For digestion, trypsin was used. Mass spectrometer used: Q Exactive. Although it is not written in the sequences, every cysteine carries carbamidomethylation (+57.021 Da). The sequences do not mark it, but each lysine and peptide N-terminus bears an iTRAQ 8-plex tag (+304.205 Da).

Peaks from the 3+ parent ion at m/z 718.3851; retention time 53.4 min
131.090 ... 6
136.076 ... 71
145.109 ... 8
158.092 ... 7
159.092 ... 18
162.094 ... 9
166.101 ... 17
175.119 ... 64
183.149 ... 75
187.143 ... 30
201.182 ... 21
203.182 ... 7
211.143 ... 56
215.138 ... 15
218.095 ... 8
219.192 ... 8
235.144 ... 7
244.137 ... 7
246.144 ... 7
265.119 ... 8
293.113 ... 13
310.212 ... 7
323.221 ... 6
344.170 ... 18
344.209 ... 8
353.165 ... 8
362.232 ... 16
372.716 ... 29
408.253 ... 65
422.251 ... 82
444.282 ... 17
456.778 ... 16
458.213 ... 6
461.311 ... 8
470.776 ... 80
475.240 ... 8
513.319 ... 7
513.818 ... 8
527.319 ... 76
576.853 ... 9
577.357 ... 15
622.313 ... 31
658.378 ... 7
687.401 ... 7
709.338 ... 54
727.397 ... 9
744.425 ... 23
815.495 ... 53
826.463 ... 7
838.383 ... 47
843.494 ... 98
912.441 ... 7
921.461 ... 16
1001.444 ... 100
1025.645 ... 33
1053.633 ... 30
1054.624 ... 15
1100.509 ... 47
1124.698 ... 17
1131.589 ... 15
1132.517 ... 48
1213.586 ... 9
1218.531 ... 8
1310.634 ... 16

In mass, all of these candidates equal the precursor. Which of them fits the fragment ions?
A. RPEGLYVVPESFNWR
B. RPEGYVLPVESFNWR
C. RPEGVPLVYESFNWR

C, i.e. RPEGVPLVYESFNWR. Totals of matched b and y ions: 11 for A, 11 for B and 21 for C.

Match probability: 99%
Peak assignments: Y immonium at 136.076, y1-17 at 158.092, W immonium at 159.092, y1 at 175.119, internal-PL-28 at 183.149, internal-PL at 211.143, internal-YE-28 at 265.119, internal-YE at 293.113, internal-VPL at 310.212, y2-17 at 344.170, b3^2 at 344.209, b4^2 at 372.716, b5^2 at 422.251, y3-17 at 458.213, b1 at 461.311, b6^2 at 470.776, y3 at 475.240, b7^2 at 527.319, b8^2 at 576.853, y4 at 622.313, b9^2 at 658.378, b3 at 687.401, y5 at 709.338, b4-17 at 727.397, b4 at 744.425, a5 at 815.495, b5-17 at 826.463, y6 at 838.383, b5 at 843.494, y7 at 1001.444, b7 at 1053.633, y8 at 1100.509, y9 at 1213.586, y10 at 1310.634